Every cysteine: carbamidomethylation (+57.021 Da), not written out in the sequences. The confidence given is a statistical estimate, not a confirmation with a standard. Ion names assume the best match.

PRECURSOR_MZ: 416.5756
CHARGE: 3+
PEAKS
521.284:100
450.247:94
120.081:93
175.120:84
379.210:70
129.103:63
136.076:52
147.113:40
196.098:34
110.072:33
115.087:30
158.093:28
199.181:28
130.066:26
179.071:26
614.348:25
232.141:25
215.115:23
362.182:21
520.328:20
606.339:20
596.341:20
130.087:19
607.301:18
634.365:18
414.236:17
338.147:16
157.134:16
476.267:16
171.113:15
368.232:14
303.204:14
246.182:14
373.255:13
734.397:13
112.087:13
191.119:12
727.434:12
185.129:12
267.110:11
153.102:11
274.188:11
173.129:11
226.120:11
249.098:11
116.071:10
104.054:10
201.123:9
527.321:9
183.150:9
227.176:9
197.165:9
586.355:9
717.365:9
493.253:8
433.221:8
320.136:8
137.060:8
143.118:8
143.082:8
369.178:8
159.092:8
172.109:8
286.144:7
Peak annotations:
| m/z | ion |
|---|---|
| 175.120 | y1 |
| 232.141 | y2 |
| 379.210 | y3 |
| 450.247 | y4 |
| 521.284 | y5 |
| 634.365 | y6 |
| 414.236 | b4 |
| 527.321 | b5 |
| 614.348 | b6 |
| 727.434 | b7 |
| 158.093 | y1-NH3 |
| 215.115 | y2-NH3 |
| 362.182 | y3-NH3 |
| 433.221 | y4-NH3 |
| 596.341 | b6-H2O |
| 586.355 | a6 |
| 115.087 | internal AA-CO |
| 143.082 | internal AA |
| 143.118 | internal VA-CO |
| 157.134 | internal LA-CO |
| 171.113 | internal VA |
| 173.129 | internal LS-CO |
| 185.129 | internal LA |
| 201.123 | internal LS |
| 112.087 | imm. R-NH3 |
| 120.081 | imm. F |
Rank 1: KVADLSLAAFGR
Estimated confidence: almost certain
Modified residues: none
Elemental formula: C56H94N16O16
Monoisotopic mass: 1246.7034 Da
Bond coverage: 8 of 11
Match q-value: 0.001
Protein: Adenosylhomocysteinase (cys-18, V5INR2)
Position in protein: 9-20
Cleavage: one end was not made by the enzyme
Order not fixed by the main ion series: K1-D4

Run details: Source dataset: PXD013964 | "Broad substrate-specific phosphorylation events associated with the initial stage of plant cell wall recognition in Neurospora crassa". The sample was sourced from Neurospora crassa. Digestion protease: trypsin. Recorded on Q Exactive.